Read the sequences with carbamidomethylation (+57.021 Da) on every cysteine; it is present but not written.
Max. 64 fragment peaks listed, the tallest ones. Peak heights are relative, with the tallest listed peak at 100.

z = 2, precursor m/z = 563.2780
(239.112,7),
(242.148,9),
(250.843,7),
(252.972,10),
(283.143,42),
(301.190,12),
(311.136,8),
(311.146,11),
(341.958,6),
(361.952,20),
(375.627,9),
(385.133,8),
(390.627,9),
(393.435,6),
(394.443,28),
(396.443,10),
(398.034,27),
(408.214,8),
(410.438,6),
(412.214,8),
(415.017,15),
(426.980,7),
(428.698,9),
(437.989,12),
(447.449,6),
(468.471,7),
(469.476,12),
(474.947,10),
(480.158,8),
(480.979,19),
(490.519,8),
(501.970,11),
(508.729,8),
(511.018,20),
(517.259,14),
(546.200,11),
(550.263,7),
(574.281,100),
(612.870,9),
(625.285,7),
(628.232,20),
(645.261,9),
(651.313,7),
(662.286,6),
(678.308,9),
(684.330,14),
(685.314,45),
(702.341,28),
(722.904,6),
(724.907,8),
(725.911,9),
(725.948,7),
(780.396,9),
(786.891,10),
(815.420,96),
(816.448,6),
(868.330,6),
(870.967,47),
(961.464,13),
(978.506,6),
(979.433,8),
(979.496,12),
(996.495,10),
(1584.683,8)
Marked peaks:
- 301.19: y3 +PGK
- 517.26: y5 +SE
- 574.28: y6 +G
- 702.34: y7 +Q
- 815.42: y8 +I
- 408.21: y8++
- 311.14: b2 +FY
- 979.43: b9
- 412.21: y4-H2O
- 684.33: y7-H2O
- 685.31: y7-NH3
- 961.46: y9-NH3
- 283.14: a2
- 242.15: IQ internal
Putative IDs: {"FYIQGSEPGK": "very high, 99%"}
Modifications: none
Calculated monoisotopic mass: 1124.5502 Da
Precursor mass error: -7.8 ppm
Intensity explained: 43%
Backbone bonds with an ion: 6 of 9
Protein: Mitochondrial import inner membrane translocase subunit Tim21 (TIMM21, Q3SZV6)
Taxon: Bos taurus
Precursor neutral mass: 1124.541 Da
Residues the ladder does not order: F1-Y2, S6-E7, P8-G9

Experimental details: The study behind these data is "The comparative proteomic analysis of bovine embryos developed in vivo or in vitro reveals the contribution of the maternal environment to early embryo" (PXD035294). This sample is of Bos taurus origin. The study compares the proteome of bovine embryos developed in vivo (recovered from superovulated, inseminated donors) with embryos produced in vitro, to assess the maternal contribution to early development. Pools of 4 grade-1 embryos at five stages (4-6 cell, 8-12 cell, morula, compact morula, blastocyst) were analysed by label-free quantitative nanoLC-MS/MS, with 3-4 pools per origin and stage. Sample conditions: material: pool of 4 embryos; time: 4-6 cell stage. The digest was prepared with trypsin. MS instrument: timsTOF.